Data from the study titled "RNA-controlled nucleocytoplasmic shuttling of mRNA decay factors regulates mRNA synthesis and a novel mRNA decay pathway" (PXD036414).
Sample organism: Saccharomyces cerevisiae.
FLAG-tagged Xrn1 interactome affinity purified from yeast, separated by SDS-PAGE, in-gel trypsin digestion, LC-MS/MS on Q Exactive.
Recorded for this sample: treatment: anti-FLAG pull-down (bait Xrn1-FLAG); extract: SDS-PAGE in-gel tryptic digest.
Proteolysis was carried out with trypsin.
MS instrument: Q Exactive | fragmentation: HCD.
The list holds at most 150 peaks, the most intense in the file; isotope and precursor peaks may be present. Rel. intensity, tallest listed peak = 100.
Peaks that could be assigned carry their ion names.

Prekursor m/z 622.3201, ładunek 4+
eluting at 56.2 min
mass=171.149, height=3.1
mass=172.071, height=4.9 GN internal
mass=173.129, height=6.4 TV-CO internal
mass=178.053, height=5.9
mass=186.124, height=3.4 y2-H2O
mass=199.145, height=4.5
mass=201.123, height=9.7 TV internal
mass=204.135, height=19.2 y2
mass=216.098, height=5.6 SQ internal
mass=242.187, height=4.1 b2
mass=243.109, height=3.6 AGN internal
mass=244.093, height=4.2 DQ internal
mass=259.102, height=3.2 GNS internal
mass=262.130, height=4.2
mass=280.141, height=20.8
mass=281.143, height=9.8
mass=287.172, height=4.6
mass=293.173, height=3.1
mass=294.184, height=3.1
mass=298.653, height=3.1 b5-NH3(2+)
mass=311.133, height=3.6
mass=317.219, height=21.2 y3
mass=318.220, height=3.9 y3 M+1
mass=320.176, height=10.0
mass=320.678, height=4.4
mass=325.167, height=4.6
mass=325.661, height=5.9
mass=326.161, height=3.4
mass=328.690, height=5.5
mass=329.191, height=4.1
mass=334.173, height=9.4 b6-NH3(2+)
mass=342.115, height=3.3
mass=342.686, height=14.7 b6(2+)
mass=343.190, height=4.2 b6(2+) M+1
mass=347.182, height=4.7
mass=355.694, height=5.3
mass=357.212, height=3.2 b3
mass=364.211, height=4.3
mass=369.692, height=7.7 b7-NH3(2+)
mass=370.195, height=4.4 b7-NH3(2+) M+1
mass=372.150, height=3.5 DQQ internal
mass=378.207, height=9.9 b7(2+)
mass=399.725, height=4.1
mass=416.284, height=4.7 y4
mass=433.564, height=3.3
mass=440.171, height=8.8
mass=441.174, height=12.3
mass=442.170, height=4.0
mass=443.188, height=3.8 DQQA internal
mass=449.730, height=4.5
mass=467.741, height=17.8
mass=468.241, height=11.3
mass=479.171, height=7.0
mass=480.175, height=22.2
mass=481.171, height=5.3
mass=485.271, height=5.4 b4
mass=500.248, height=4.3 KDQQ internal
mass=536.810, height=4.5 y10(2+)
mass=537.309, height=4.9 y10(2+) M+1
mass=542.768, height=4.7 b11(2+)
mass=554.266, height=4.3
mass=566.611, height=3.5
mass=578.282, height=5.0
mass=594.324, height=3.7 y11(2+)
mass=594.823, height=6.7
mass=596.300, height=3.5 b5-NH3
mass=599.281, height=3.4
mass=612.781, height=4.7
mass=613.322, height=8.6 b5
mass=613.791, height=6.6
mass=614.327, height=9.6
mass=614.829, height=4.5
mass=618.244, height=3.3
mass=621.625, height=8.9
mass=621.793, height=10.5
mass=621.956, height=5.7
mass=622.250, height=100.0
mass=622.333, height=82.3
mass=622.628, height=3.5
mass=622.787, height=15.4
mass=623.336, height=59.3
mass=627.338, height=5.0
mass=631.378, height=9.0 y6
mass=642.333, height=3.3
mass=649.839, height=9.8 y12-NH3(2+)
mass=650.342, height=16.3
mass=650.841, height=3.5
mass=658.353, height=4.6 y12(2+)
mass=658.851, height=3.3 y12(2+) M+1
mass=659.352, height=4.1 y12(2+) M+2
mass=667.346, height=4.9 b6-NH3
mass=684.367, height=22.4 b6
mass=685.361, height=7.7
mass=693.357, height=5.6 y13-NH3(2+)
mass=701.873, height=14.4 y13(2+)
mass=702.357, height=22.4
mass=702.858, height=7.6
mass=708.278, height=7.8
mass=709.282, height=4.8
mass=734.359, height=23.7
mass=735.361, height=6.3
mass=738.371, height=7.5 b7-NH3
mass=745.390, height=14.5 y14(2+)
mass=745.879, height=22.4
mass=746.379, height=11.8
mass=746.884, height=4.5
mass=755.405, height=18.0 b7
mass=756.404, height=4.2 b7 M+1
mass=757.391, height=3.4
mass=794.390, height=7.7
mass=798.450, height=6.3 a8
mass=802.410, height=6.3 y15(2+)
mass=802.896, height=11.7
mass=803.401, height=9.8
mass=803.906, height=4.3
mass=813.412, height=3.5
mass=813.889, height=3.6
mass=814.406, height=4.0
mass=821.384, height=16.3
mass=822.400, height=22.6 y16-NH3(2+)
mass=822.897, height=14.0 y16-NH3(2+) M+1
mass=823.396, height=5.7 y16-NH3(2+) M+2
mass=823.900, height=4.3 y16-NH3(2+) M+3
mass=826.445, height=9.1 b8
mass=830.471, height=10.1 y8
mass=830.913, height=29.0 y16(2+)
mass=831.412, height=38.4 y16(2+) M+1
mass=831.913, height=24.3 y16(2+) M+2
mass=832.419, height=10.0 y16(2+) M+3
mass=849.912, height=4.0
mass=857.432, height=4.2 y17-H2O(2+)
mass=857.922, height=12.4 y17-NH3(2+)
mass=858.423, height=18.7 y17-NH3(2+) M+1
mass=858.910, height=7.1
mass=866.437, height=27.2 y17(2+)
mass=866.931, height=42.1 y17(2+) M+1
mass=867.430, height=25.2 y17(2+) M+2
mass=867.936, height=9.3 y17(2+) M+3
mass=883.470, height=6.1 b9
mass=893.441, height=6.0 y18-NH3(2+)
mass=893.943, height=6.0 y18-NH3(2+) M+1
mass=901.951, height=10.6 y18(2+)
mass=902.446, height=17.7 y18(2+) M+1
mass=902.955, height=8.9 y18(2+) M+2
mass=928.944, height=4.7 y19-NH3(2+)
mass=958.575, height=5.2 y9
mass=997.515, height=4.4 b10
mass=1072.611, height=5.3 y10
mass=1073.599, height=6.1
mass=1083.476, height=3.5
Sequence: LKDQQAAAGNSSQDNKQANTVLGK - secure, 99%
Residues the ladder does not order: L1-K2, Q17-A18, N19-T20, G23-K24